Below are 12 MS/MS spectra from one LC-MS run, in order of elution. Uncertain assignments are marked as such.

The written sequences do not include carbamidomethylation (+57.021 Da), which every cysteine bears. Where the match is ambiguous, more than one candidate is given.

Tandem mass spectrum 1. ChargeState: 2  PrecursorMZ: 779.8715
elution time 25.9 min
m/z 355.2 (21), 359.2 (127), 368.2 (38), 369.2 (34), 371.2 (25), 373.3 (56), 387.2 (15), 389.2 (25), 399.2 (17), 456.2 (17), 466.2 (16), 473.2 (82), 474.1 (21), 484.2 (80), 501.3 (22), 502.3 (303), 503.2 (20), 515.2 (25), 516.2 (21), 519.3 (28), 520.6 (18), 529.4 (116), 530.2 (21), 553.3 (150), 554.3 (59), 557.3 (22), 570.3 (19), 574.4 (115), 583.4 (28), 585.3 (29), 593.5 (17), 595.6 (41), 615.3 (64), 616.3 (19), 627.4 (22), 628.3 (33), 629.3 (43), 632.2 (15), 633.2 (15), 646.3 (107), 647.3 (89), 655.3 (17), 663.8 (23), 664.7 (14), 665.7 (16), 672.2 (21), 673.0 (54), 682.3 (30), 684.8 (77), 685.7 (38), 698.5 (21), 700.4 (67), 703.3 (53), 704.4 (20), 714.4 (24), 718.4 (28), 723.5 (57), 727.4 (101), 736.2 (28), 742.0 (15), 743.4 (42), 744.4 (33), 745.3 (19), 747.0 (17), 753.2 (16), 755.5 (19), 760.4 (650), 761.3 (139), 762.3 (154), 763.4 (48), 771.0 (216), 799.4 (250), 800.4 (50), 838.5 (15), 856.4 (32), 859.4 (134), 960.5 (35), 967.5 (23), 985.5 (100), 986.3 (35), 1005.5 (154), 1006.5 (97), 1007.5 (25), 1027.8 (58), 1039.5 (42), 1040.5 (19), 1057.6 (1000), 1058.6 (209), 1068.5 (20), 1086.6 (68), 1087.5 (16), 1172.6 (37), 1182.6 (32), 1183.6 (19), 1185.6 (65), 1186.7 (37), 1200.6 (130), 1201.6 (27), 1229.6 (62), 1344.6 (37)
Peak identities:
1057.6: y10
760.4: y7
502.3: b5
799.4: b8
771.0: prec-H2O++
1058.6: y10 M+1
761.3: y7 M+1
859.4: y8
1200.6: b12
359.2: y3 or a4
529.4: y10++
574.4: y5
727.4: b14++
985.5: b10
473.2: y4
484.2: b5-H2O
1086.6: b11
700.4: b7
615.3: y12++
1229.6: y12
703.3: y6
800.4: b8 M+1
743.4: y7-NH3
1039.5: y10-H2O
1344.6: y13
960.5: y9
856.4: b9
1182.6: b12-H2O
682.3: b7-H2O
1201.6: b12 M+1
967.5: b10-H2O
557.3: y5-NH3
474.1: y4 M+1
503.2: b5 M+1
704.4: y6 M+1
1087.5: b11 M+1
Match: LTDGDPTVGETNPRS (99%)
Bonds covered: 11 of 14 | Residues the ladder does not order: L1-T2, G4-D5, P13-R14

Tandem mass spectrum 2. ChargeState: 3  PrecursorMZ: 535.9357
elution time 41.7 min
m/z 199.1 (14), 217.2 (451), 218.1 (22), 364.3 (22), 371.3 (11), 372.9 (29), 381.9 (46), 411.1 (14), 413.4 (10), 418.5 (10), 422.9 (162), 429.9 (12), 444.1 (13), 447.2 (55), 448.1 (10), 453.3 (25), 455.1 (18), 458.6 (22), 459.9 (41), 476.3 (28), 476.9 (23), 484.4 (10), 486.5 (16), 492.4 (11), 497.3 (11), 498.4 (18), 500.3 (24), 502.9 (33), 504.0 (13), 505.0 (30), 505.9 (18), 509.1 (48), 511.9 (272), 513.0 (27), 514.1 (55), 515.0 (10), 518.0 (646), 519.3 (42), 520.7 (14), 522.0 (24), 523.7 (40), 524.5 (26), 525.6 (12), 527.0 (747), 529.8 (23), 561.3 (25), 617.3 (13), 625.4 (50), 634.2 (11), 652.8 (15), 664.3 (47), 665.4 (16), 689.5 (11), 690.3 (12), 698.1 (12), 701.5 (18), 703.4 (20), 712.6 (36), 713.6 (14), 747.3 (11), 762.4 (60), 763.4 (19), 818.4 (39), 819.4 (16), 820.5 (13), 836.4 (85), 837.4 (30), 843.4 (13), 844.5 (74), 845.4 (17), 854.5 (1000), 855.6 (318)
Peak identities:
422.9: y7++
844.5: y7
762.4: b7
381.9: b7++
476.3: b4
561.3: y4
763.4: b7 M+1
845.4: y7 M+1
Match: FEKAASQPGELKDW (90%)
Bonds covered: 3 of 13 | Residues the ladder does not order: F1-A4, A5-Q7, P8-E10, L11-W14

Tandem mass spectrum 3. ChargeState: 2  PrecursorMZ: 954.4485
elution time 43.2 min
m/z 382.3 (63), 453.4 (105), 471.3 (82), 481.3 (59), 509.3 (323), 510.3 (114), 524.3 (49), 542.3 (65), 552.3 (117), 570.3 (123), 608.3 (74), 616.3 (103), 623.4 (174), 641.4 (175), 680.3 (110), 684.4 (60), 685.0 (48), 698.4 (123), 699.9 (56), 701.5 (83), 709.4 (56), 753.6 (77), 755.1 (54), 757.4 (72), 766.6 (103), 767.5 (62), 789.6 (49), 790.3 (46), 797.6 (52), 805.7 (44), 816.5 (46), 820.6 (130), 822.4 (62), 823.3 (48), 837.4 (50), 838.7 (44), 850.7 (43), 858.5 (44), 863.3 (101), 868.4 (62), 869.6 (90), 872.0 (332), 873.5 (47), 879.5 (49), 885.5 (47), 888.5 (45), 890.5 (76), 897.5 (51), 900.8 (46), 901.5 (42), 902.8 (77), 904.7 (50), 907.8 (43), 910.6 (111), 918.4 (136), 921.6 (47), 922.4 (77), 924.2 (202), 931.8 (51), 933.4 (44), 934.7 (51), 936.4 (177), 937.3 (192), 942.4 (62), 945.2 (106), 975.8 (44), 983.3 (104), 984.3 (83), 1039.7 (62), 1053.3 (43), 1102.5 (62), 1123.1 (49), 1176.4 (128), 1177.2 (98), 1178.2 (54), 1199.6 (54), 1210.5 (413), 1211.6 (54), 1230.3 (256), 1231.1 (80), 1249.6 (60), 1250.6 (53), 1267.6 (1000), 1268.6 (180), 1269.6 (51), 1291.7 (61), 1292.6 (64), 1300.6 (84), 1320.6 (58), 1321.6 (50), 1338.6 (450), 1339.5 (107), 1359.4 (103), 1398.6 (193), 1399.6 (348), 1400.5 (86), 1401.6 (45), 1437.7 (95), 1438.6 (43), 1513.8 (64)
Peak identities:
1267.6: y11
1338.6: y12
1210.5: y10
872.0: b18++
1268.6: y11 M+1
641.4: b8
623.4: b8-H2O
698.4: b9
570.3: b7
552.3: b7-H2O
680.3: b9-H2O
1339.5: y12 M+1
945.2: prec-H2O++
1437.7: y13
869.6: y17++
1300.6: b14
471.3: b6
608.3: y5
542.3: a7
1513.8: b16
382.3: b5-H2O
1249.6: y11-H2O
1320.6: y12-H2O
709.4: y6
1211.6: y10 M+1
1199.6: b13
837.4: y7
1321.6: y12-H2O M+1
1438.6: y13 M+1
Match: VASAAAVAGPEM[+15.9949]QTGRNN[+0.9840]F (50%); else VASAAAVAGPEM[+15.9949]QTGRN[+0.9840]NF (45%)

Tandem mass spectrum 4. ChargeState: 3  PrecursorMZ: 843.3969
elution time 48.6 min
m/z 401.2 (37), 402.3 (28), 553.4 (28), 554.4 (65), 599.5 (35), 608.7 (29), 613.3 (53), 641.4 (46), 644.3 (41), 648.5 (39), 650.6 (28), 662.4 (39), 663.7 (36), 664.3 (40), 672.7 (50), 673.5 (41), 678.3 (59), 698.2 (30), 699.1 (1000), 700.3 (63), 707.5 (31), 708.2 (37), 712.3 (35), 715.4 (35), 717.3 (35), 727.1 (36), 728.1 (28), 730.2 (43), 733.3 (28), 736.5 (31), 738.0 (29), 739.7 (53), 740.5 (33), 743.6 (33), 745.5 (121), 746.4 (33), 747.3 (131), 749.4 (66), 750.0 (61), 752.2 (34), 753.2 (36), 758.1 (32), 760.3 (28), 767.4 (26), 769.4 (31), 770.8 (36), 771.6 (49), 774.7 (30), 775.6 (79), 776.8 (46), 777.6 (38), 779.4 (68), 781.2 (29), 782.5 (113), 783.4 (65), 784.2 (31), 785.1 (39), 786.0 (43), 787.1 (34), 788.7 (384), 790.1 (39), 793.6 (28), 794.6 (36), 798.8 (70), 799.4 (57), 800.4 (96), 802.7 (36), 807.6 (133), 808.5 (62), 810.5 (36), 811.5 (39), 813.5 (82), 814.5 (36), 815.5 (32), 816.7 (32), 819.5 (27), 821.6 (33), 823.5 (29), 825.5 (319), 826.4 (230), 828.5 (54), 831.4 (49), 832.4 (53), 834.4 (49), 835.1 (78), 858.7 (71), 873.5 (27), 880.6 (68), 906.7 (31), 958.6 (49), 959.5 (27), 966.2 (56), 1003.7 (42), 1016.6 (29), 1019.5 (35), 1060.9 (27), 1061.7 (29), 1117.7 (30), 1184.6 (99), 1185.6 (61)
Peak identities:
788.7: b20+++
745.5: b19+++
782.5: b20-H2O+++
1184.6: y10
800.4: a7
1185.6: y10 M+1
613.3: b5
717.3: y6
Match: RPEN[+0.9840]DSKCVEQPELKGHDLEF (90%)
Bonds covered: 5 of 20 | Residues the ladder does not order: R1-D5, S6-Q11, P12-K15, G16-L19

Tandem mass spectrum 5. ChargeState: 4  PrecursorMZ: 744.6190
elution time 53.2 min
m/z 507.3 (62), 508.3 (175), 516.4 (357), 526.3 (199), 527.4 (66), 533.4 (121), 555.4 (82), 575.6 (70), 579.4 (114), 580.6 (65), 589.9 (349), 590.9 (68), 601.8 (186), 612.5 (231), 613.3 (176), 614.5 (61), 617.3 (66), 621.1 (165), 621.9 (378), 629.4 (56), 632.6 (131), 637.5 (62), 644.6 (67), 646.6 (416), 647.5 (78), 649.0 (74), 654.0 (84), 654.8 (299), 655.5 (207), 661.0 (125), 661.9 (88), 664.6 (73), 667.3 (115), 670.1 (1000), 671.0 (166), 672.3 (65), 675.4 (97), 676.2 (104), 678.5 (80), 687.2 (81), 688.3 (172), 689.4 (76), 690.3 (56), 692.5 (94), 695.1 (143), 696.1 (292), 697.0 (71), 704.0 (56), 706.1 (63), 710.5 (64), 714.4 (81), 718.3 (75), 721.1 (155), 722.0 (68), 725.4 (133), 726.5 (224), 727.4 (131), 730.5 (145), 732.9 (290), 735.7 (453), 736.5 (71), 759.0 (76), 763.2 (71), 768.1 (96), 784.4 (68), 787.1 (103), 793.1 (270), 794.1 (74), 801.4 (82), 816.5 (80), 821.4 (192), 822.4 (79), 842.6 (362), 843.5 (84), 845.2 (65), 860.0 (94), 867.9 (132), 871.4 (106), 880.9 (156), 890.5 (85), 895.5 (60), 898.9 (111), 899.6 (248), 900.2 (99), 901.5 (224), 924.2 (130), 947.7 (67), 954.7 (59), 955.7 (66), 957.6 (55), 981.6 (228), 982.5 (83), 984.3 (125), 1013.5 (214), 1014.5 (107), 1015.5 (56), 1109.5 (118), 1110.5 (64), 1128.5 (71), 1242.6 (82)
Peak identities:
646.6: b11++
842.6: y17++
589.9: b10++
793.1: y16++
981.6: b18++
1013.5: y10
688.3: y7
721.1: y14++
924.2: b17++
984.3: y20++
533.4: b9++
898.9: y18++
1014.5: y10 M+1
871.4: b7
768.1: b14++
860.0: b16++
801.4: y8
816.5: b15++
689.4: y7 M+1
1128.5: y11
617.3: y6
Match: LCTPRQDHGLIVSGPSKDPDLASGHGPY via the M+1 peak (99%)
Bonds covered: 14 of 27 | Residues the ladder does not order: L1-D7, S13-G14, P19-D20, S23-Y28

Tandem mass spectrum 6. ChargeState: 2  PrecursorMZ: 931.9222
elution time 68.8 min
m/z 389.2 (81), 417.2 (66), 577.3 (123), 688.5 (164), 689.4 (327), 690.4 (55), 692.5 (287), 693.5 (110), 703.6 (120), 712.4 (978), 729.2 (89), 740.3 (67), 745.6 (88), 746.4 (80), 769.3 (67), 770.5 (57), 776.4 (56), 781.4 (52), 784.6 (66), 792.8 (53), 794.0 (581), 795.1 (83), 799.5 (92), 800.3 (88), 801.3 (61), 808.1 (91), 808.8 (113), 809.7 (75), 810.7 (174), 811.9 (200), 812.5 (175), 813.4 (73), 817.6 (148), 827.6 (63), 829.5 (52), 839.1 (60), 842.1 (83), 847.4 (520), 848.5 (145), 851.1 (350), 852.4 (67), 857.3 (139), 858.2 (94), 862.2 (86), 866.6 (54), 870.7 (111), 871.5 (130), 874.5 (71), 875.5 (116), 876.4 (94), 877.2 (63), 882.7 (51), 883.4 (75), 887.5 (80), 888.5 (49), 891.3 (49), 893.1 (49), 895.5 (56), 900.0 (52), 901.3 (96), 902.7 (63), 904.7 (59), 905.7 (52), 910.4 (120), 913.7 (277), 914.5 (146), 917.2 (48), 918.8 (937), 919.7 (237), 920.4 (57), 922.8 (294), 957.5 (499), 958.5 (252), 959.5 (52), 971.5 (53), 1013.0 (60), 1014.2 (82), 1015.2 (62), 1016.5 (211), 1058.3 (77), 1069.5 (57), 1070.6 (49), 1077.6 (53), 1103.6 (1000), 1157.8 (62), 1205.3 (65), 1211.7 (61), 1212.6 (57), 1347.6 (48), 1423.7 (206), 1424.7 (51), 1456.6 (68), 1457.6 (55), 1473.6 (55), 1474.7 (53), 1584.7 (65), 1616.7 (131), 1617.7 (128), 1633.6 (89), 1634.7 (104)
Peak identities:
712.4: y13++
794.0: y14++
847.4: y7
922.8: prec-H2O++
692.5: b12++
1016.5: b9
1423.7: y13
848.5: y7 M+1
577.3: y5-NH3 or b5-NH3
875.5: y15++
901.3: b8
883.4: b8-H2O
1584.7: b14
829.5: y7-H2O
1424.7: y13 M+1
Match: IYYPGGSYDPRNNSPY (99%)
Bonds covered: 7 of 15 | Residues the ladder does not order: P4-Y8, P10-N12, N13-S14, P15-Y16

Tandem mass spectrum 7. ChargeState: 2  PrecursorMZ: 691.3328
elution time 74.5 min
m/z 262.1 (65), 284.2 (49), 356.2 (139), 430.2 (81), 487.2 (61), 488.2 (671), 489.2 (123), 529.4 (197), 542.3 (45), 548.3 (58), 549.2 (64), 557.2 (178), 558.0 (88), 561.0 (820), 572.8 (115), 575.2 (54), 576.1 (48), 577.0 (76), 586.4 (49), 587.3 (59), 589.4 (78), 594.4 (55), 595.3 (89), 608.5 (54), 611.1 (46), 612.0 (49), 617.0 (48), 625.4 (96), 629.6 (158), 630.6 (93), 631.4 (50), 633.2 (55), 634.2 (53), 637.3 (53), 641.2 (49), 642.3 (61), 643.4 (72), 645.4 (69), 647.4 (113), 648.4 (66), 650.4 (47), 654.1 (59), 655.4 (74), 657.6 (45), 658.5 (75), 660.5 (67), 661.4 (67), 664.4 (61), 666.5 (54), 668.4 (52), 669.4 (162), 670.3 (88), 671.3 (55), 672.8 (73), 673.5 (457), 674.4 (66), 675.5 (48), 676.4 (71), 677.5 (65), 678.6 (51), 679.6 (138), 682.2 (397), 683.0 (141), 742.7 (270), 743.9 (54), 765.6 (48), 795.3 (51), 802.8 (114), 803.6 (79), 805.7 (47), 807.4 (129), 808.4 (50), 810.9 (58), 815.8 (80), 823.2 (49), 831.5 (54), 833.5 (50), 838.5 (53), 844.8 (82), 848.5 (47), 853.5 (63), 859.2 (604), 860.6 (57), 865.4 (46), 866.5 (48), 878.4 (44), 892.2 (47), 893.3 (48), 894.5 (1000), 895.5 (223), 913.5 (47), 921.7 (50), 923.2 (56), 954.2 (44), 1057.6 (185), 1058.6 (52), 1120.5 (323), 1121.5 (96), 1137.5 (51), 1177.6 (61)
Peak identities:
894.5: b8
561.0: b10++
488.2: y4
682.2: prec-H2O++
1120.5: b10
895.5: b8 M+1
529.4: b5
489.2: y4 M+1
1121.5: b10 M+1
430.2: b4
262.1: y2
853.5: y7
1177.6: b11
587.3: y5
666.5: b6
1137.5: y10
795.3: b7
284.2: b3-H2O
Match: MLGQVHEVPEGW (99%)
Bonds covered: 8 of 11 | Residues the ladder does not order: M1-L2, G3-Q4, P9-E10

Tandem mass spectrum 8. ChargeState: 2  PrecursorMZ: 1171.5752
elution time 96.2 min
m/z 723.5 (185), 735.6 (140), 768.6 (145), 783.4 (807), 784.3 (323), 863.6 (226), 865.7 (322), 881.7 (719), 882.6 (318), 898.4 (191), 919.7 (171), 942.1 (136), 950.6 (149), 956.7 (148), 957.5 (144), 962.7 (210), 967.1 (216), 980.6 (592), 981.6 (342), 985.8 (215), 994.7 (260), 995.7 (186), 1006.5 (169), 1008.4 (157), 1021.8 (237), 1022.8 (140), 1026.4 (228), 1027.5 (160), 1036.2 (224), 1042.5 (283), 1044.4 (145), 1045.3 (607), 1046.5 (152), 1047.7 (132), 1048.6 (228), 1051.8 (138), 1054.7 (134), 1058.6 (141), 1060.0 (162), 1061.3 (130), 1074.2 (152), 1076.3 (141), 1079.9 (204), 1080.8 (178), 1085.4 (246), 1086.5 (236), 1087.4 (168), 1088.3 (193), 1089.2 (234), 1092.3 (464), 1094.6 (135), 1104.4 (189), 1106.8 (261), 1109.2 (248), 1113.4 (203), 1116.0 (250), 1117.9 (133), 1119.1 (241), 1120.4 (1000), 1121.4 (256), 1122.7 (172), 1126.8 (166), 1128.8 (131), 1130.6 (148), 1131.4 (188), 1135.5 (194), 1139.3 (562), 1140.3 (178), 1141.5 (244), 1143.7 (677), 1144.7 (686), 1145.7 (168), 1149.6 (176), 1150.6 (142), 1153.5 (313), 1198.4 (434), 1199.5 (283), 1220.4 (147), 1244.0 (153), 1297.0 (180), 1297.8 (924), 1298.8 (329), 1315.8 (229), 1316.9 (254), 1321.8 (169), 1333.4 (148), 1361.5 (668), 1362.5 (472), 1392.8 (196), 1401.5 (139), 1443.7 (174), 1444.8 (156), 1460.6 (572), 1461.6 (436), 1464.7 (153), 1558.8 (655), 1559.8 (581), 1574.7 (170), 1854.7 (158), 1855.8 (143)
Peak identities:
783.4: y7
881.7: b9
1143.7: b11
1361.5: y12
1558.8: b15
980.6: b10
1559.8: b15 M+1
1460.6: y13
1362.5: y12 M+1
1092.3: y20++
1461.6: y13 M+1
1198.4: y11
981.6: b10 M+1
784.3: y7 M+1
882.6: b9 M+1
1199.5: y11 M+1
1042.5: y19++
1141.5: y10
1315.8: b13
1026.4: y9
863.6: b9-H2O
1135.5: y21++
898.4: y8
1443.7: b14
1027.5: y9 M+1
1854.7: y17
1008.4: y9-H2O
1444.8: b14 M+1
768.6: b8
1855.8: y17 M+1
Match: ASVKTPALIVYGDQDPM[+15.9949]GQTSF via the M+1 peak (98%)
Bonds covered: 12 of 21 | Residues the ladder does not order: K4-T5, P6-L8, P16-F22

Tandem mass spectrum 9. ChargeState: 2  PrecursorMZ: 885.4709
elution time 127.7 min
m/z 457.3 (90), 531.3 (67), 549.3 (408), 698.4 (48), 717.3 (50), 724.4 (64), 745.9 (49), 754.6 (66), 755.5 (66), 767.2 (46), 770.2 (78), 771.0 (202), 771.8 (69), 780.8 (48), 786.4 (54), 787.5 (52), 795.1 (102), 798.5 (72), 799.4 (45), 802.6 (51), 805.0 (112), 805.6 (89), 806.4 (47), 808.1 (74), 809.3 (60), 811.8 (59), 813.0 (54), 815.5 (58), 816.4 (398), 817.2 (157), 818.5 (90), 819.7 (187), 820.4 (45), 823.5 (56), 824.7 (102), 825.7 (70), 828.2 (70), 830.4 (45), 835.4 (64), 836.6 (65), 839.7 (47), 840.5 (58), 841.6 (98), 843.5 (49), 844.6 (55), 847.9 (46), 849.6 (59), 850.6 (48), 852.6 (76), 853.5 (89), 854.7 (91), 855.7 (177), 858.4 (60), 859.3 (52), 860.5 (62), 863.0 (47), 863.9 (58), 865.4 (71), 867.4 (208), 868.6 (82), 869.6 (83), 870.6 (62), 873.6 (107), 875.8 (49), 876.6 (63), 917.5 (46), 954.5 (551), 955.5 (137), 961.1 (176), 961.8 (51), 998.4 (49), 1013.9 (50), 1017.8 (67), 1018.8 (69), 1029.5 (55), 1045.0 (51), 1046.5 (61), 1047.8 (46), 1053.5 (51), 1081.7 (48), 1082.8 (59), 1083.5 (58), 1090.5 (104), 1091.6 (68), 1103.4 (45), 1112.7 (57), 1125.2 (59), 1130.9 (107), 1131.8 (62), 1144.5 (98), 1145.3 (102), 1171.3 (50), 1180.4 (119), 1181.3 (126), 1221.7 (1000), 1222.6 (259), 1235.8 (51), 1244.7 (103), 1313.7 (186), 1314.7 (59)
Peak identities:
1221.7: y12
954.5: y9
549.3: b5
816.4: b8
1222.6: y12 M+1
1313.7: b13
817.2: b8 M+1
955.5: y9 M+1
457.3: y4
853.5: y8
798.5: b8-H2O
531.3: b5-H2O
835.4: y8-H2O
724.4: y7
1046.5: b10
1314.7: b13 M+1
1029.5: b10-NH3
1053.5: y10
717.3: b7
917.5: b9
Match: YSQAVPAVTEGPIPEVL (90%)
Bonds covered: 6 of 16 | Residues the ladder does not order: Y1-V5, P6-A7, G11-I13, P14-L17

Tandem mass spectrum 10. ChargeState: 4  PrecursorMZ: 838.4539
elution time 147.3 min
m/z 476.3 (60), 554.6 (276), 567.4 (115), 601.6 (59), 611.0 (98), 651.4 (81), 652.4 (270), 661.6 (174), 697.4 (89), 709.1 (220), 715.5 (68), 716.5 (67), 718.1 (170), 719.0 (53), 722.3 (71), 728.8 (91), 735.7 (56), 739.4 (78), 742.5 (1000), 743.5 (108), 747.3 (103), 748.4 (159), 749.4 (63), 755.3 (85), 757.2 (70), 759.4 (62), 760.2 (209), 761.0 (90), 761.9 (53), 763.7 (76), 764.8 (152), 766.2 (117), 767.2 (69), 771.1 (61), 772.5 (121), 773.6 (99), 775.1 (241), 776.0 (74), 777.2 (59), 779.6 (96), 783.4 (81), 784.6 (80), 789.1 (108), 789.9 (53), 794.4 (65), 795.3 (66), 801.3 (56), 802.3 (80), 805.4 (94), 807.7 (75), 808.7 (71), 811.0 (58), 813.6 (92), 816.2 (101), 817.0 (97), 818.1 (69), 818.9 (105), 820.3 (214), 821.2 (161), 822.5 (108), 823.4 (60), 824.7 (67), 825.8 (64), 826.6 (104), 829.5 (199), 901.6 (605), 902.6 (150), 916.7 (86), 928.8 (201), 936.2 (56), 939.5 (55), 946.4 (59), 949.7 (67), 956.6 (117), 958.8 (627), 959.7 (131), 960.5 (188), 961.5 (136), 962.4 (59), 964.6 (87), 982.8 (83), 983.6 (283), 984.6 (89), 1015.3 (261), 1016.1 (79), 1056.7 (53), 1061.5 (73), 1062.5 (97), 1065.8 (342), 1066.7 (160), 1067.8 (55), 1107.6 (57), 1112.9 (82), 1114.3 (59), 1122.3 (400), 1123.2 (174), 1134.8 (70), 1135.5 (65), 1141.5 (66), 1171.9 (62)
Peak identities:
958.8: y17++
901.6: y16++
1122.3: y20++
1065.8: y19++
554.6: b10++
1015.3: y18++
775.1: b14++
661.6: b12++
718.1: b13++
567.4: b5
611.0: b11++
1107.6: b10
Match: SRLPIPESQVITINPELPVEEAAEDYAKKL via the M+1 peak (85%)
Bonds covered: 6 of 29 | Residues the ladder does not order: S1-I5, P6-V10, P15-L30

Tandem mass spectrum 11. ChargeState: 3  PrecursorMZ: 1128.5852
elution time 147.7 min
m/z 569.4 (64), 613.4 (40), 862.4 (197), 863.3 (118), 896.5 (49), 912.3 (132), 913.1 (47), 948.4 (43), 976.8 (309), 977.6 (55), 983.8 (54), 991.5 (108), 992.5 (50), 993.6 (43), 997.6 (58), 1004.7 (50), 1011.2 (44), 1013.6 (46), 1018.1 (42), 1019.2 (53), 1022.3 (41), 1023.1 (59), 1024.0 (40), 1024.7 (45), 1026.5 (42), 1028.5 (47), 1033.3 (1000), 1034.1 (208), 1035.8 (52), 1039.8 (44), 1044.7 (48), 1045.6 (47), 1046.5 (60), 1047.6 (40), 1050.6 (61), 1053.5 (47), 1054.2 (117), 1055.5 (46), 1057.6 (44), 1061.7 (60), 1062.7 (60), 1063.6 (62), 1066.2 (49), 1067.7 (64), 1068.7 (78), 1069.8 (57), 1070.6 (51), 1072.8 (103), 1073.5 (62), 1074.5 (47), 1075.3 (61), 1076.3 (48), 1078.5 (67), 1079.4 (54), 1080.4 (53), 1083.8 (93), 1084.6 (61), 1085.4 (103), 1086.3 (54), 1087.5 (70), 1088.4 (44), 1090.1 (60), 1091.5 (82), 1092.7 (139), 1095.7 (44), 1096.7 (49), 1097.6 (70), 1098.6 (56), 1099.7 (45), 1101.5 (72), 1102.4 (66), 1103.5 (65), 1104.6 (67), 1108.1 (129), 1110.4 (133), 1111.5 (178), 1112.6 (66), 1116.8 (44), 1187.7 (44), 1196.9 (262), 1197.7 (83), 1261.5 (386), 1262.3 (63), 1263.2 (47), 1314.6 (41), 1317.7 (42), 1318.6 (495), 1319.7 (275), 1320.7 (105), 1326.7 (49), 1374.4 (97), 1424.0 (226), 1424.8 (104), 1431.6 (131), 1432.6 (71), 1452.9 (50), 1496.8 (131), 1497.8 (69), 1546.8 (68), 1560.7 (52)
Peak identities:
1033.3: b19++
1318.6: y12
1261.5: b23++
976.8: b18++
1319.7: y12 M+1
1196.9: b22++
1424.0: b26++
862.4: y8
1092.7: b10-H2O
912.3: b17++
1496.8: b14
1431.6: y13
863.3: y8 M+1
991.5: y9
1072.8: b20-H2O++
1374.4: b25++
1432.6: y13 M+1
1497.8: b14 M+1
997.6: b9
1560.7: y14
992.5: y9 M+1
1326.7: b12
896.5: b8
613.4: b5
Match: LRLTEPADTITDAVKVVELPTEEPEVGSTCL via the M+1 peak (99%)
Bonds covered: 12 of 30 | Residues the ladder does not order: L1-E5, P6-D8, I10-D12, A13-V14, K15-V17, P20-E22, P24-E25, G27-L31

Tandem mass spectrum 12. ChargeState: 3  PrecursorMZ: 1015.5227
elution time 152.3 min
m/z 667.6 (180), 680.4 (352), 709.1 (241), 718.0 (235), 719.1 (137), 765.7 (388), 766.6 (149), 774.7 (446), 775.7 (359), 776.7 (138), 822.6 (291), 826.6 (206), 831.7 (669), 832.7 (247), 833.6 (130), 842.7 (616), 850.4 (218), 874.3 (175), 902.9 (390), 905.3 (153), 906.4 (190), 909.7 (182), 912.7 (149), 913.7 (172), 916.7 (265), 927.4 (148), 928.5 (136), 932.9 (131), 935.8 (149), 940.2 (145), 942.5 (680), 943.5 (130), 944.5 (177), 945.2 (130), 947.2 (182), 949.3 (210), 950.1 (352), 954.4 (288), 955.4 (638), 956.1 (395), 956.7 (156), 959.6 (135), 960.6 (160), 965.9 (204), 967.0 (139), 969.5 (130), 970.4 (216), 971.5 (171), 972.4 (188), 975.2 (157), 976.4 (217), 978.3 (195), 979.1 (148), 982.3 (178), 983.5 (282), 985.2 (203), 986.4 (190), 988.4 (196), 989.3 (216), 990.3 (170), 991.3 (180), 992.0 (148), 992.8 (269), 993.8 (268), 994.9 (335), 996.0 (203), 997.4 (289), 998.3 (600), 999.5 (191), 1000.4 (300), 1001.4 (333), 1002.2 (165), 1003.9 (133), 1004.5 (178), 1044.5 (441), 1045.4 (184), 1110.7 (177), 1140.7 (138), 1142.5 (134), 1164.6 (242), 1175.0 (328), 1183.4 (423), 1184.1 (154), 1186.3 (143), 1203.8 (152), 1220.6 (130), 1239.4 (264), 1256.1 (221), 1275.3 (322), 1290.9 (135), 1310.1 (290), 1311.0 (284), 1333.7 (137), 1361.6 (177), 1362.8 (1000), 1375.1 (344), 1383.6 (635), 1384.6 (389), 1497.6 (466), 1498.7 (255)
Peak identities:
831.7: b15++
1383.6: y12
1497.6: y13
774.7: b14++
1044.5: y9
1384.6: y12 M+1
680.4: b6
1375.1: b25++
1001.4: b18++
1175.0: b21++
1239.4: b22++
1498.7: y13 M+1
718.0: b13++
906.4: b8
1045.4: y9 M+1
947.2: y8
667.6: b12++
944.5: b17++
1333.7: b12
1220.6: b11
Match: LSRLPIPESQVITINPELPVEEAAEDY and a sodium ion in place of a proton (+21.982 Da), position not fixed by the fragments (90%)

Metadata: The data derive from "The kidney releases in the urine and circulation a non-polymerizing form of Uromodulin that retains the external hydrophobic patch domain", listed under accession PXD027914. organism=Homo sapiens. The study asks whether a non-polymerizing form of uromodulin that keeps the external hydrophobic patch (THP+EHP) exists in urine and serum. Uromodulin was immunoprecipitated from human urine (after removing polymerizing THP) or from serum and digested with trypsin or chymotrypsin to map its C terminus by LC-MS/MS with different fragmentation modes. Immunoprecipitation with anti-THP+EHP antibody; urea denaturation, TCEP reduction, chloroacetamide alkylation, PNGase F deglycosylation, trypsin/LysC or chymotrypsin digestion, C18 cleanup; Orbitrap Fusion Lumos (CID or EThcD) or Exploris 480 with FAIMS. The sample: method: Orbitrap Fusion Lumos, chymotrypsin digest, CID. Cleavage enzyme: chymotrypsin. Ions fragmented via CID. Low-resolution MS/MS; allow 0.5 m/z on fragment masses.